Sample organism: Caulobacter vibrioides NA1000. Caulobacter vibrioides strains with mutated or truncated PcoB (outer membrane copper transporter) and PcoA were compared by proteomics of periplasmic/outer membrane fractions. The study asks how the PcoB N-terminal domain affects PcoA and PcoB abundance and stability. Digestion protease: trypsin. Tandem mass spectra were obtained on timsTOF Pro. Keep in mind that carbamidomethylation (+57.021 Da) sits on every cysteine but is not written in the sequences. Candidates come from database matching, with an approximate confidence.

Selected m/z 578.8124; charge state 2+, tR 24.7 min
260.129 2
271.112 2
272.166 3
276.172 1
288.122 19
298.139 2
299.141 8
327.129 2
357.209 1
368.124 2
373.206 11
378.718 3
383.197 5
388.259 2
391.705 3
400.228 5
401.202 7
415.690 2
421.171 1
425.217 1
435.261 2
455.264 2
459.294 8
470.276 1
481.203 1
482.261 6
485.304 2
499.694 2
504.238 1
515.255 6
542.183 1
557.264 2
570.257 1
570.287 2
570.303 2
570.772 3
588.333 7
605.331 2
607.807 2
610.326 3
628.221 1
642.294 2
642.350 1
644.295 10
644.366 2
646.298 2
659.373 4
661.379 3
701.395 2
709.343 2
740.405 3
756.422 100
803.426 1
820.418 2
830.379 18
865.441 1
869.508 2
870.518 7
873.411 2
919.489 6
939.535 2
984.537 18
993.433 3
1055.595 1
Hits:
1) TADLPAEALQK | 0.99
Mods: none | Precursor mass error: -2.9 ppm | Matched intensity: 60% | Cleavages seen: 7 of 10 | Order not shown by the fragments: T1-A2, L9-K11
Peaks accounted for: a3 260.129 | b3 288.122 | int(PAE) 298.139 | a4 373.206 | y7^2 378.718 | b4-H2O 383.197 | y3 388.259 | b4 401.202 | y8^2 435.261 | y4 459.294 | int(PAEAL) 482.261 | prec-NH3^2 570.303 | y5 588.333 | y6-NH3 642.350 | y6 659.373 | y7 756.422 | y8 869.508 | y9 984.537